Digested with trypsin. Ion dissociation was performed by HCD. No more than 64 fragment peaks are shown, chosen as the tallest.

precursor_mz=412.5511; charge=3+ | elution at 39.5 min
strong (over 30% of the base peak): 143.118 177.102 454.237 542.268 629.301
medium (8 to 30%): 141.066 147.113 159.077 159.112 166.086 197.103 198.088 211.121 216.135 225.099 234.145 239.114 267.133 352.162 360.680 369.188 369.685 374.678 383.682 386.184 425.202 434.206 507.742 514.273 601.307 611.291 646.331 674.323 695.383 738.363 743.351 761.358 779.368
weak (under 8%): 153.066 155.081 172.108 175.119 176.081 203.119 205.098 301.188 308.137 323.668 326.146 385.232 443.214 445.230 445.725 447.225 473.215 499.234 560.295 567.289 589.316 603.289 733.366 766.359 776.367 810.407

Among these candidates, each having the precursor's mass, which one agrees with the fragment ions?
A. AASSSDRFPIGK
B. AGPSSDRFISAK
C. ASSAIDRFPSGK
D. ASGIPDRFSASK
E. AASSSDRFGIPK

Final answer: D, ASGIPDRFSASK. Matched b and y ions: 2 for A, 1 for B, 2 for C, 6 for D and 1 for E.

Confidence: secure, 99%
What each peak is:
* 141.066 = b2-H2O
* 147.113 = y1
* 159.077 = b2
* 198.088 = b3-H2O
* 216.135 = y2-H2O
* 234.145 = y2
* 445.230 = y8-H2O++
* 445.725 = y8-NH3++
* 454.237 = y8++
* 695.383 = y6
* 810.407 = y7